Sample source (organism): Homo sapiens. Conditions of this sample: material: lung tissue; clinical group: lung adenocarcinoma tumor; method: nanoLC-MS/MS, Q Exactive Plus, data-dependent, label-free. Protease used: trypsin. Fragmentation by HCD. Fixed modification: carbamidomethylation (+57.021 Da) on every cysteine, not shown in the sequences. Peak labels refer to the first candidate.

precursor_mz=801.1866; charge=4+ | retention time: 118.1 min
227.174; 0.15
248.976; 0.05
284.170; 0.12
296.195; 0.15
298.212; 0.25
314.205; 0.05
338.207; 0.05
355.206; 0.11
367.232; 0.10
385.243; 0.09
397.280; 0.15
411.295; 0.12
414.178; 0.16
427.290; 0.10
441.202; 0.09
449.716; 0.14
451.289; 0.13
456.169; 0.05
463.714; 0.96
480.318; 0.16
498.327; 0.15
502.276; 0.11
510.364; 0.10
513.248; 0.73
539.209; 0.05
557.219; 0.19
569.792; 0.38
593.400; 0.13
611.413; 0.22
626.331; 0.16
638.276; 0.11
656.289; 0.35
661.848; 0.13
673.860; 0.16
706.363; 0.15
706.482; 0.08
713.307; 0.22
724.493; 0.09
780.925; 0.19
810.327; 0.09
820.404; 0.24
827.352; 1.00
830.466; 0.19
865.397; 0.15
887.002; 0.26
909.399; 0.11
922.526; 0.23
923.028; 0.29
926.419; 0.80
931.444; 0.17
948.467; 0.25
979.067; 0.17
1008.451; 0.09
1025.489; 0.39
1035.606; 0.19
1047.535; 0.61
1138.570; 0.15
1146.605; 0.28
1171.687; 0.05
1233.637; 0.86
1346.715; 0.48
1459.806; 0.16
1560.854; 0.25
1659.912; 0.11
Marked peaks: y2 (284.170), y3 (355.206), y4 (502.276), y6 (706.363), y7 (820.404), y8 (948.467), y9 (1047.535), y10 (1146.605), y11 (1233.637), y12 (1346.715), y12 2+ (673.860), y13 (1459.806), y14 (1560.854), y14 2+ (780.925), y15 (1659.912), y15 2+ (830.466), y16 2+ (887.002), y17 2+ (922.526), y18 2+ (979.067), y19 2+ (1035.606), y8-NH3 (931.444), internal IVT-H2O (296.195), internal LLA (298.212), internal IVT (314.205), internal AIVT (385.243), internal VLLA (397.280), internal LLAI (411.295), internal IVTL (427.290), y17 2+ isotope (923.028)
Rank 1: (+43.01)-M(+15.99)DQETVGNVVLLAIVTLISVVQNGFFAHK
Posterior probability: 90%
Could also be: n/a
Modified residues: carbamylation on the N-terminus and oxidation on M1
Elemental formula: C144H233N37O43S
Intensity explained: 45%
Bonds covered: 17 of 28
From protein: Arachidonate 5-lipoxygenase-activating protein (ALOX5AP, P20292)
Position in protein: 1-29
Species: Homo sapiens
Observed mass: 3200.717 Da